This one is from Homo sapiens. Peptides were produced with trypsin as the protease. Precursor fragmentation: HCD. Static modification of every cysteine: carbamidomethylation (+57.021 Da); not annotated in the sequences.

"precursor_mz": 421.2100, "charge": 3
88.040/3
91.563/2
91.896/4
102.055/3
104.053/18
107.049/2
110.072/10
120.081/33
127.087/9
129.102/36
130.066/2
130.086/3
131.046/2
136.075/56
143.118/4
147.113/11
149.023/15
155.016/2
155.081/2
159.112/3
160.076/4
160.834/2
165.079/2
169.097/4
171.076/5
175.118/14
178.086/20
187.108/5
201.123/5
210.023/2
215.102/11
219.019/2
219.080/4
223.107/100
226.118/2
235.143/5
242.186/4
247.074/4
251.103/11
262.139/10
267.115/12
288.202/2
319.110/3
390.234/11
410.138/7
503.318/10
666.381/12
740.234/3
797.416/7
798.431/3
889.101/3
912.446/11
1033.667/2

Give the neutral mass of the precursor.
Take the m/z, subtract 1.00728, multiply what remains by 3, and you get 1260.608 Da.

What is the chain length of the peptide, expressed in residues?
Number of residues: 10.

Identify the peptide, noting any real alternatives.
  SYVDMYLKDK | 0.99

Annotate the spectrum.
D immonium	88.04
M immonium	104.05
y1-H2O	129.10
y1-NH3	130.09
Y immonium	136.08
y1	147.11
y3-NH3^2+	187.11
internal VD	215.10
internal DM-CO	219.08
a2	223.11
internal LK	242.19
internal DM	247.07
b2	251.10
y2	262.14
y3	390.23
internal DMY	410.14
y4	503.32
y5	666.38
y6	797.42
y7	912.45